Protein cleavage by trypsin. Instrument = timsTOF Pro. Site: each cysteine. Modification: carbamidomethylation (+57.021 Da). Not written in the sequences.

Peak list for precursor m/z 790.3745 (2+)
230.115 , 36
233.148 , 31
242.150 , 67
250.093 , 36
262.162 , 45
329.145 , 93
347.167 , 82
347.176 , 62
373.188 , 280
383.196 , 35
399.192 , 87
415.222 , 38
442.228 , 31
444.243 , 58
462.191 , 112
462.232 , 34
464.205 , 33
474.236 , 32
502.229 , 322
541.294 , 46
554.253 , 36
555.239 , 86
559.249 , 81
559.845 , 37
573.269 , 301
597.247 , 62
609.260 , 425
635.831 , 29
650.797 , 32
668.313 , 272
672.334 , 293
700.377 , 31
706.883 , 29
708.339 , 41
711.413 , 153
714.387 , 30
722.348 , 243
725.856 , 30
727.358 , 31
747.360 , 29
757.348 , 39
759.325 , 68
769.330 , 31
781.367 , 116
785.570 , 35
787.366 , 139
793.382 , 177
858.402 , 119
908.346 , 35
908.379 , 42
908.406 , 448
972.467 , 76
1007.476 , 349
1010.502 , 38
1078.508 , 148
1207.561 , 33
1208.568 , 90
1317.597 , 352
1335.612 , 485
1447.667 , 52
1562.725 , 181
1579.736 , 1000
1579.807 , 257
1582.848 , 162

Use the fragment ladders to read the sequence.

Precursor m/z 790.3745 at 2+ works out to 1578.734 Da neutral mass.

y ladder, starting at 19.018 for water plus a proton, read from the C-terminus:
y ion 347.167: +328.149 = an unread stretch
y ion 462.191: +115.024 = D
y ion 609.260: +147.069 = F
y ion 722.348: +113.088 = L/I
y ion 793.382: +71.034 = A
y ion 908.406: +115.024 = D
y ion 1007.476: +99.070 = V
y ion 1078.508: +71.032 = A
y ion 1207.561: +129.053 = E
y ion 1335.612: +128.051 = Q
Intact peptide (MH+) less the final y ion: 244.13 = possibly F + P, or L/I + M

b series read N-terminus first; origin at a proton (1.007):
b ion 373.188: +372.181 = an unread stretch
b ion 502.229: +129.041 = E
b ion 573.269: +71.040 = A
b ion 672.334: +99.065 = V
b ion 787.366: +115.032 = D
b ion 858.402: +71.036 = A

That gives {244.13}QEAVDALFD{328.149}; these steps do not settle the rest. I and L are not distinguished.

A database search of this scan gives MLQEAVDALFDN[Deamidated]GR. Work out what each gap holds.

ML weighs 244.125, for the gap of 244.13.
N[Deamidated]GR weighs 328.150, for the gap of 328.149.
Total: 1578.735 Da calculated, 1578.734 Da from the precursor.

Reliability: good
Assigned peaks: 242.150 int(LQ); 329.145 int(QEA); 347.167 y3; 373.188 b3; 442.228 int(LQEA); 462.191 y4; 474.236 a4; 502.229 b4; 573.269 b5; 609.260 y5; 668.313 y12 2+; 672.334 b6; 722.348 y6; 781.367 p-H2O 2+; 787.366 b7; 793.382 y7; 858.402 b8; 908.406 y8; 1007.476 y9; 1078.508 y10; 1207.561 y11; 1317.597 y12-H2O; 1335.612 y12; 1579.736 p